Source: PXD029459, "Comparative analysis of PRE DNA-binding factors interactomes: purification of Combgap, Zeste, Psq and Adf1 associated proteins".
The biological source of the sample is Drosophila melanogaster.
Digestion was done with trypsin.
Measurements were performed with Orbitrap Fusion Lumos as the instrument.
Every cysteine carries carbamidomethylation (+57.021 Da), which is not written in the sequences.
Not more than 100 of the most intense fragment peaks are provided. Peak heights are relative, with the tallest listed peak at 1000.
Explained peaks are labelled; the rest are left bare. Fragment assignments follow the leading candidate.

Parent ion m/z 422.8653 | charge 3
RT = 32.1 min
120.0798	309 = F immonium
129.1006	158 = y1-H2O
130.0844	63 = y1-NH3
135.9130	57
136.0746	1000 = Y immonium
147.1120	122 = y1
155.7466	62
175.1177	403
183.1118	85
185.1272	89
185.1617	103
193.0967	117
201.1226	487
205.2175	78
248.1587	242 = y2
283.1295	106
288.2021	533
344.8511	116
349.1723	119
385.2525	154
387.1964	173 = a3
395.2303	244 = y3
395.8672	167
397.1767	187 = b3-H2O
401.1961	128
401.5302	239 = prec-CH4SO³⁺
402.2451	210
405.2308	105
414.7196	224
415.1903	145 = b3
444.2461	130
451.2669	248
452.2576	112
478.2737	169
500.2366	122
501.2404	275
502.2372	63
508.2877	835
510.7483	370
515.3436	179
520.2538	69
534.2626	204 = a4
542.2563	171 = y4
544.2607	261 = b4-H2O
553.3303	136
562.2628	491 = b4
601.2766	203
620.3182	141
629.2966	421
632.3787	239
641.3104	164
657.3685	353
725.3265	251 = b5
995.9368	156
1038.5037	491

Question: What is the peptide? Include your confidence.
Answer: EREFYM(ox)FTK
Conf.: 99%

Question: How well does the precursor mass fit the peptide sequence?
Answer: Against the calculated m/z of 422.8656, the error is -0.8 ppm.

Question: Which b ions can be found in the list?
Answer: b3, b4 and b5.